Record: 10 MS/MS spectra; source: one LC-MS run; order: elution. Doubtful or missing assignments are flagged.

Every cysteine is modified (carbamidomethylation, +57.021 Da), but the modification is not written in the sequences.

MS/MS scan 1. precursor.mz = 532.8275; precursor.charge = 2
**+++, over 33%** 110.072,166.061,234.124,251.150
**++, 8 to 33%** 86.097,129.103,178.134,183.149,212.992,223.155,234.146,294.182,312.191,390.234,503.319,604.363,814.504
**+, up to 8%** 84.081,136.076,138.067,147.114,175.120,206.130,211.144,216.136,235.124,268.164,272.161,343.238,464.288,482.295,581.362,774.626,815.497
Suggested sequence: LHPITLGVSK (confident)
Modified residues: none | Formula: C49H85N13O13
Interpreted peaks: 84.08 (immonium K-NH3), 86.10 (immonium L/I), 110.07 (immonium H), 129.10 (y1-H2O), 147.11 (y1), 183.15 (int. PI-CO), 211.14 (int. PI), 216.14 (y2-H2O), 223.16 (a2), 234.15 (y2), 251.15 (b2), 272.16 (int. TLG), 294.18 (int. PIT-H2O), 312.19 (int. PIT), 390.23 (y4), 482.30 (int. PITLG), 503.32 (y5), 581.36 (int. PITLGV), 604.36 (y6), 814.50 (y8)

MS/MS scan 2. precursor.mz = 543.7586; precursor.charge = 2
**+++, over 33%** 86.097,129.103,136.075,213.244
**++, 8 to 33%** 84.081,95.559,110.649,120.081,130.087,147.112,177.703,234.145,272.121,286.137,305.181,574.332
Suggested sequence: DGVEAFYASK (probable)
Modified residues: none | Formula: C49H71N11O17
Interpreted peaks: 84.08 (immonium K-NH3), 120.08 (immonium F), 129.10 (y1-H2O), 130.09 (y1-NH3), 136.08 (immonium Y), 147.11 (y1), 234.15 (y2), 272.12 (b3), 286.14 (int. GVE), 305.18 (y3)

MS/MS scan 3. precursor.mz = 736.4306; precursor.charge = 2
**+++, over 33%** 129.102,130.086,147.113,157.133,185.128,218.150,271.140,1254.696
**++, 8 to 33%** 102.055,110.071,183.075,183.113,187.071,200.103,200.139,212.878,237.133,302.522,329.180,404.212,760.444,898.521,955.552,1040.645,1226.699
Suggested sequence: VVRELTSLGLGEAK (probable)
Modified residues: none | Formula: C64H114N18O21
Interpreted peaks: 102.06 (immonium E), 129.10 (y1-H2O), 130.09 (y1-NH3), 147.11 (y1), 187.07 (int. GE), 200.14 (y2-H2O), 218.15 (y2), 329.18 (y3-H2O), 404.21 (y4), 898.52 (b8), 955.55 (b9), 1226.70 (a12), 1254.70 (b12)

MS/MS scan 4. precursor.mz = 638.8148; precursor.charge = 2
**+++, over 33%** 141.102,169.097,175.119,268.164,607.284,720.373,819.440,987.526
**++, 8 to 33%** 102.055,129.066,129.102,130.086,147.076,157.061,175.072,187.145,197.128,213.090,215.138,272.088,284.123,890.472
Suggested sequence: SSDPAVLTEMAR (confident)
Modified residues: none | Formula: C52H89N15O20S
Interpreted peaks: 102.06 (immonium E), 141.10 (int. PA-CO), 147.08 (a2), 157.06 (b2-H2O), 169.10 (int. PA), 175.07 (b2), 175.12 (y1), 187.15 (int. LT-CO), 197.13 (int. LT-H2O), 215.14 (int. LT), 268.16 (int. PAV), 272.09 (b3-H2O), 284.12 (int. DPA), 607.28 (y5), 720.37 (y6), 819.44 (y7), 890.47 (y8), 987.53 (y9)

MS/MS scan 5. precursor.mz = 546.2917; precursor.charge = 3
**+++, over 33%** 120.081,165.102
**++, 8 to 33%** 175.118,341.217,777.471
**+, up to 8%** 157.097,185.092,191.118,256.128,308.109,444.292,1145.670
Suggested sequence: FCPSPTGLPHVGLVR (probable)
Modified residues: only the fixed ones | Formula: C74H117N21O19S
Interpreted peaks: 120.08 (immonium F), 157.10 (int. VG), 175.12 (y1), 185.09 (int. PS), 256.13 (int. PTG), 308.11 (b2), 444.29 (y4), 777.47 (y7), 1145.67 (y11)

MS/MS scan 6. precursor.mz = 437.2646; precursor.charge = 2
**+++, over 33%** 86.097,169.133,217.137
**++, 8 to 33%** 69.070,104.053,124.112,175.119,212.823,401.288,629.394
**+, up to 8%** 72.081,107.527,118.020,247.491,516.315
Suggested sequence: IMLDLIR (confident)
Modified residues: none | Formula: C39H72N10O10S
Interpreted peaks: 86.10 (immonium L/I), 104.05 (immonium M), 175.12 (y1), 217.14 (a2), 401.29 (y3), 516.32 (y4), 629.39 (y5)

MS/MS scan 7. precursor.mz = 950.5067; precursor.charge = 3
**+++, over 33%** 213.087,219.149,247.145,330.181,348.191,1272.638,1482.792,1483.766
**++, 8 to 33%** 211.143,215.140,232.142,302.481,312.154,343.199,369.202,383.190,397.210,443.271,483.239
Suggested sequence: FVTLQPDVPIGEAPIGSGFAASIVNHGR (probable)
Modified residues: none | Formula: C129H201N35O38
Interpreted peaks: 211.14 (int. PI), 213.09 (int. PD), 215.14 (int. TL), 219.15 (a2), 232.14 (y2), 247.15 (b2), 312.15 (int. PDV), 330.18 (b3-H2O), 343.20 (int. TLQ), 348.19 (b3), 369.20 (y3), 397.21 (int. PIGE), 443.27 (b4-H2O), 483.24 (y4), 1272.64 (y13), 1482.79 (y15)

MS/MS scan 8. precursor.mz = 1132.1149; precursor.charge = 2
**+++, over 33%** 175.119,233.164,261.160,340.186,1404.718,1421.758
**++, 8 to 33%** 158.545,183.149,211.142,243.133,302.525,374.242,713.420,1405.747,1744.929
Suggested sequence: FIIEPLEPGFGYTIGNALRR (probable)
Modified residues: none | Formula: C106H163N27O28
Interpreted peaks: 175.12 (y1), 183.15 (int. PL-CO), 211.14 (int. PL), 233.16 (a2), 243.13 (int. IE), 261.16 (b2), 340.19 (int. IEP), 374.24 (b3), 713.42 (b6), 1404.72 (y13-NH3), 1421.76 (y13)

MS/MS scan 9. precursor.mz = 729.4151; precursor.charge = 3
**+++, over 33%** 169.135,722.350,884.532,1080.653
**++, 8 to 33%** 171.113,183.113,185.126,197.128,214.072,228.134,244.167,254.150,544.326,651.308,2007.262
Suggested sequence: HLVDDAALSALPVGALVVNVGR (possible)
Interpreted peaks: 169.14 (int. PV-CO), 197.13 (int. PV), 228.13 (int. VGA), 254.15 (int. PVG), 544.33 (y5), 651.31 (b6), 722.35 (b7), 884.53 (y9), 1080.65 (y11)

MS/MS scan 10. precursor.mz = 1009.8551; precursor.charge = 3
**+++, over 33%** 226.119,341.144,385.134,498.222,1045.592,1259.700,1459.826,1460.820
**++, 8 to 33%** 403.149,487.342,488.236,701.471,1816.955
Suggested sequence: EASDLVSPQDVADLQSLVDAGTLTDKLAR (possible)
Interpreted peaks: 226.12 (int. PQ), 385.13 (b4-H2O), 403.15 (b4), 487.34 (y4), 498.22 (b5-H2O), 1045.59 (y10), 1259.70 (y12), 1459.83 (y14), 1460.82 (y14 M+1)

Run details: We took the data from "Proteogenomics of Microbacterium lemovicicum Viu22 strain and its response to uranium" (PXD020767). Source organism: Microbacterium sp. LEw-1055. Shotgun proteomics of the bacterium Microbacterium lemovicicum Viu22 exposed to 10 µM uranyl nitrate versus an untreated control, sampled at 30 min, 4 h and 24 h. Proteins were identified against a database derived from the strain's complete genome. Conditions of this sample: strain: Viu22. For digestion, trypsin was used. Measured on Q Exactive HF.